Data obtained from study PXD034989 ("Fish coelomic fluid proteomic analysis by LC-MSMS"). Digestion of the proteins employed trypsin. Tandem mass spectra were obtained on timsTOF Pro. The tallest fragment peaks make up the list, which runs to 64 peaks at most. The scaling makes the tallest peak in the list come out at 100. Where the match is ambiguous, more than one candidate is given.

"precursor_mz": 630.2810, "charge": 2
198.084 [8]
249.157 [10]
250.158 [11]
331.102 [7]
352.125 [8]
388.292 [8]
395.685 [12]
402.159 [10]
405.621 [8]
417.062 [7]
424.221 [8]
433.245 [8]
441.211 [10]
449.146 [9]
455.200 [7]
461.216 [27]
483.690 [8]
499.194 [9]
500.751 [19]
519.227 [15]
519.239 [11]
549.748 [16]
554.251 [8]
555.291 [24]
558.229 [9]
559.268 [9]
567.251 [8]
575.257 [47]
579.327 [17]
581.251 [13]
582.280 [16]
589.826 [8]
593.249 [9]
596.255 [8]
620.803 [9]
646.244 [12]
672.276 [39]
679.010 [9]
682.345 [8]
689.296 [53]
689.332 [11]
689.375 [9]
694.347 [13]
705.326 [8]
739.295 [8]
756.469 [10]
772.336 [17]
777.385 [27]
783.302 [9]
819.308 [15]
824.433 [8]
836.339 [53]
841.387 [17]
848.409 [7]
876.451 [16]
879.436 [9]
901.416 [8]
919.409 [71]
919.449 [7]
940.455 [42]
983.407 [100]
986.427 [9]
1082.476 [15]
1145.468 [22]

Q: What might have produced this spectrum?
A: LYFM[+15.9949]NNGPC[+57.0215]K
Estimated probability: 99%

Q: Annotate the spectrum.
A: 983.407 y8 | 919.409 y8-CH4SO | 836.339 y7 | 689.296 y6 | 575.257 y5 | 672.276 y6-NH3 | 461.216 y4 | 772.336 y7-CH4SO | 1082.476 y9-CH4SO | 819.308 y7-NH3 | 249.157 a2 | 558.229 y5-NH3 | 424.221 b3 | 483.690 y8-NH3++

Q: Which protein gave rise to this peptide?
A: Complement component C6 (LOC113039134, A0A6P6IYH3, Carassius auratus), residues 1150 to 1159; it is shared, with other genes numbering 3.